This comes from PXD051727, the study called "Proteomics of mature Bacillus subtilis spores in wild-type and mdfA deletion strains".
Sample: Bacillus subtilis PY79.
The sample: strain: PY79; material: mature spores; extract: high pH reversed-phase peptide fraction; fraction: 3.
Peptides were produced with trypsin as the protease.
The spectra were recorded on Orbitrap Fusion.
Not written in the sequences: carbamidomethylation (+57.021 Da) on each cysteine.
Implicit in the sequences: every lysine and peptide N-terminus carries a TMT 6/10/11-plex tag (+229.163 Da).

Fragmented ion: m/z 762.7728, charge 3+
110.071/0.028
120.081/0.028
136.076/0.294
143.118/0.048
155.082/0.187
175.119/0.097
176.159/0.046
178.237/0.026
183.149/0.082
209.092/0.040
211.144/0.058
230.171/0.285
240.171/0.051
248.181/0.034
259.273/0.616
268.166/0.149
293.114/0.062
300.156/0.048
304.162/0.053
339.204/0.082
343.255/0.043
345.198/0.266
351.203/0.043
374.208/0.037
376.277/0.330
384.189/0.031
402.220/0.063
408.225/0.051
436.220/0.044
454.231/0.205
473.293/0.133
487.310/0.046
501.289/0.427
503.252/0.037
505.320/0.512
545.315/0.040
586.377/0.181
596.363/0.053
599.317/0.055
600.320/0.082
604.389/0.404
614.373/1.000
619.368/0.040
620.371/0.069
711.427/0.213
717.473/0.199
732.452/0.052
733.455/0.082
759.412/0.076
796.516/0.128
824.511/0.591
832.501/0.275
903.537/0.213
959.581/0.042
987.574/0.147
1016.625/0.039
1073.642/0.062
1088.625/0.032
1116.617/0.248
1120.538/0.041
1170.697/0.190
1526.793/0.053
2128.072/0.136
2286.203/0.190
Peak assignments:
376.277,y1
505.320,y2
604.389,y3
717.473,y4
832.501,y5
903.537,y6
1016.625,y7
1073.642,y8
1170.697,y9
345.198,b1
402.220,b2
501.289,b3
614.373,b4
711.427,b5
824.511,b6
987.574,b7
1116.617,b8
487.310,y2-H2O
586.377,y3-H2O
596.363,b4-H2O
473.293,a3
796.516,a6
959.581,a7
1088.625,a8
155.082,int. PG
183.149,int. IP-CO
211.144,int. IP
268.166,int. PGL
293.114,int. YE
300.156,int. LAD
339.204,int. PGLA
374.208,int. PIY
454.231,int. PGLAD
503.252,int. PIYE
136.076,Y immonium
230.171,intact tag
Candidates:
1. N(deam)GVIPIYEPGLADLVEK	firm
Modifications: deamidation on N1 | Elemental formula: C100[13C]8H174N20[15N]2O31 | Theoretical neutral mass: 2285.2924 Da | Source protein: UDP-glucose 6-dehydrogenase TuaD (tuaD, O32271) | Location: 42-58 | Precursor neutral mass: 2285.297 Da | Order not fixed by the main ion series: none